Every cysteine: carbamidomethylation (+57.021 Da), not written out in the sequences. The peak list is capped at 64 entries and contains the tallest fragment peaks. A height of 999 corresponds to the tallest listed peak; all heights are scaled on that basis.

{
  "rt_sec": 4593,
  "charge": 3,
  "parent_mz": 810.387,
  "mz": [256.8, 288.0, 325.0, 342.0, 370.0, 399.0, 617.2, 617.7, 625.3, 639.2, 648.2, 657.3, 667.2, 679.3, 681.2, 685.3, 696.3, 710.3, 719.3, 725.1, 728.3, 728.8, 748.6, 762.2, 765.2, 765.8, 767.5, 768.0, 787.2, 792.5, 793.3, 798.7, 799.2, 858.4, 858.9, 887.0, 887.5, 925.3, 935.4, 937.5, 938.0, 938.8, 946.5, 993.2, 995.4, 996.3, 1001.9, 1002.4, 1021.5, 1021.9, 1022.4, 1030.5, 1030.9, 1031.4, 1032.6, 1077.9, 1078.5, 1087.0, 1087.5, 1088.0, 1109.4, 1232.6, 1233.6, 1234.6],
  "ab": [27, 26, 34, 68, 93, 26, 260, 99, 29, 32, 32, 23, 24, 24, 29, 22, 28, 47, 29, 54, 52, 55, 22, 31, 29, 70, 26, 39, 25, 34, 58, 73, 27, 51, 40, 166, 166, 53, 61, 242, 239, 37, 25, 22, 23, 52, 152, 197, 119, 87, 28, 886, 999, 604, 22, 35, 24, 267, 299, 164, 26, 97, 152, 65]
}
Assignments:
710.3 y6+
946.5 y8+ +HV
858.4 y15++
887.0 y16++ +G
937.5 y17++ +T
1002.4 y18++ +E
1030.9 y19++ +G
1087.5 y20++ +L
370.0 b5+
657.3 b8+ +GET
1021.5 y19-H2O++
696.3 b9-H2O+
Candidates:
#1 AGGALGETGSVSFSFDHVGEITYK [0.90]
PTMs: none
Bonds covered: 8 of 23
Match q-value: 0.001
Neutral mass: 2428.139 Da

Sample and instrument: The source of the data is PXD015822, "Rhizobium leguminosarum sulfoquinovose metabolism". The sample derives from Rhizobium cf. leguminosarum. Conditions of this sample: material: whole cell lysate; treatment: sulfoquinovose. Protein digestion was performed with trypsin. How were the spectra acquired? On LTQ Orbitrap Elite, using CID. The fragment scans are low resolution (about ±0.5 m/z).